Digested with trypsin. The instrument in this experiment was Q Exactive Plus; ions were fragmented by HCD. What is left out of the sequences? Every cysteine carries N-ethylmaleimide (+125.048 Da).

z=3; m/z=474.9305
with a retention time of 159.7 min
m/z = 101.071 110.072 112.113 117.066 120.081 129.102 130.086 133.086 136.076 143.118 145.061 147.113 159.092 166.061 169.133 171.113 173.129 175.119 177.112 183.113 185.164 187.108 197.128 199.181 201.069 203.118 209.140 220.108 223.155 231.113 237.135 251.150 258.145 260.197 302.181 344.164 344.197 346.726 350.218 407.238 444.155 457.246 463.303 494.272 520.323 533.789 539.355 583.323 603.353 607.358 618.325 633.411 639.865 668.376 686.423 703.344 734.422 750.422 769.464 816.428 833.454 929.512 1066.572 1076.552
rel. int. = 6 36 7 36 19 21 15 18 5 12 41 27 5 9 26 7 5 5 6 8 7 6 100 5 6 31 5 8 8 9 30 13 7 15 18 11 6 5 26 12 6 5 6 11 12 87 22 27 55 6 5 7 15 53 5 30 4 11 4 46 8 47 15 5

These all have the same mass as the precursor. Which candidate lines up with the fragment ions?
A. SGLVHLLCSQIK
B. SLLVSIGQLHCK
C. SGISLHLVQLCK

A - SGLVHLLCSQIK. The number of matched b and y ions is 14 for A, 2 for B and 6 for C.

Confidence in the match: 99%
Peak labels:
Q immonium: 101.071
H immonium: 110.072
a2: 117.066
y1-H2O: 129.102
y1-NH3: 130.086
internal-GL-CO: 143.118
b2: 145.061
y1: 147.113
internal-GL: 171.113
internal-VH-CO: 209.140
internal-HL-CO: 223.155
internal-VH: 237.135
internal-HL: 251.150
b3: 258.145
y2: 260.197
internal-LVH: 350.218
internal-GLVH: 407.238
internal-CSQ: 444.155
internal-LVHL: 463.303
b5: 494.272
y8^2: 533.789
y9^2: 583.323
b6: 607.358
y10^2: 639.865
y11^2: 668.376
y5: 703.344
y6: 816.428
y7: 929.512
y8: 1066.572